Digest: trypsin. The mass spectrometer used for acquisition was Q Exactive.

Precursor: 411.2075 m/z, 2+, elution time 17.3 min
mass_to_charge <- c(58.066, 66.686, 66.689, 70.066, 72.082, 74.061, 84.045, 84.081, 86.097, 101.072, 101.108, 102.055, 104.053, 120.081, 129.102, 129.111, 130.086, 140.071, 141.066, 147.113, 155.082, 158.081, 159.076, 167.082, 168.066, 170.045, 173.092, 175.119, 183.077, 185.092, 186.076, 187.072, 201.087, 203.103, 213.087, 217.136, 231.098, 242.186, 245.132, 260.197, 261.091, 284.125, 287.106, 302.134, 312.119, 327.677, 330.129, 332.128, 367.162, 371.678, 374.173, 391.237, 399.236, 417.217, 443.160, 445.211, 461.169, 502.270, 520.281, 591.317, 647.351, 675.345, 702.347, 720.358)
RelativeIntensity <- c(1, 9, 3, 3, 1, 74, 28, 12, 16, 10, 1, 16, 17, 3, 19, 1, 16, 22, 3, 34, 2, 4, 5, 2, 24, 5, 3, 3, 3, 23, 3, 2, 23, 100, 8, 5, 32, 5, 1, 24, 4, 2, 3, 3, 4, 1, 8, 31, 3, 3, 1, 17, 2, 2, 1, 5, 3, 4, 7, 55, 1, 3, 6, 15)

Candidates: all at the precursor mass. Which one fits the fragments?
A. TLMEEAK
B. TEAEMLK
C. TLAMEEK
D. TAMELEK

The peptide is TEAEMLK (B).

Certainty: 0.99
Matched peaks: 203.103 a_2 | 74.061 a_1 | 591.317 y_5 | 147.113 y_1 | 231.098 b_2 | 332.128 internal AEM | 84.045 immonium E-18 | 260.197 y_2 | 201.087 internal EA | 129.102 y_1-18 | 391.237 y_3 | 104.053 immonium M | 130.086 y_1-17 | 102.055 immonium E | 86.097 immonium L/I | 720.358 y_6 | 84.081 immonium K-17 | 330.129 internal EAE | 213.087 b_2-18 | 520.281 y_4 | 702.347 y_6-18 | 217.136 internal ML-28 | 242.186 y_2-18 | 445.211 internal AEML | 312.119 internal EAE-18 | 502.270 y_4-18 | 261.091 internal EM | 302.134 b_3 | 173.092 internal EA-28 | 461.169 internal EAEM | 183.077 internal EA-18 | 284.125 b_3-18 | 245.132 internal ML | 374.173 internal EML | 101.108 immonium K